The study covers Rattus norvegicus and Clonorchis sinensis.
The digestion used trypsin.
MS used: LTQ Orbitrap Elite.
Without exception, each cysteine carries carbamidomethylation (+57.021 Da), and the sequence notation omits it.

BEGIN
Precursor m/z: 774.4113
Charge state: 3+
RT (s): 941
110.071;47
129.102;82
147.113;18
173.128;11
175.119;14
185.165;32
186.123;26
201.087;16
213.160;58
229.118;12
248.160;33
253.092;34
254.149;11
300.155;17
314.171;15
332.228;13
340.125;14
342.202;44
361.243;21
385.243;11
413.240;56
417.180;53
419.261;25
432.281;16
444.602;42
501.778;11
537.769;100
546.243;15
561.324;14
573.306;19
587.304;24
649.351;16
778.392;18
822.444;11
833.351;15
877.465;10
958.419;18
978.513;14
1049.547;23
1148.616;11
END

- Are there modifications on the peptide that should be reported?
  The answer is no.

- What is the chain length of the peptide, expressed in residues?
  Number of residues: 21.

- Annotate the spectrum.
  y1 +K (147.11), y3 +GK (332.23), y4 +S (419.26), y6 +TE (649.35), y7 +E (778.39), y8 +V (877.47), y9 +T (978.51), y10 +A (1049.55), y11 +V (1148.62), b7 (822.44), b9(2+) +HD (537.77), b10(2+) +V (587.30), y1-H2O (129.10), int DVV (314.17), int SHD (340.13), imm H (110.07)

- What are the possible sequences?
  KLHENLSHDVVATVETESGKK - 99%

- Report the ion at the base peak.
  m/z 537.769: b9(2+), the first 9 residues (KLHENLSHD), charge 2+.

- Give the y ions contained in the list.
  y1, y3, y4, y6, y7, y8, y9, y10 and y11.

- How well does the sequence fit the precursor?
  The error is +4.2 ppm, given a calculated m/z of 774.4080.

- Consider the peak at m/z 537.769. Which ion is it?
  Identity of m/z 537.769: b9(2+) - the first 9 residues (KLHENLSHD), charge 2+.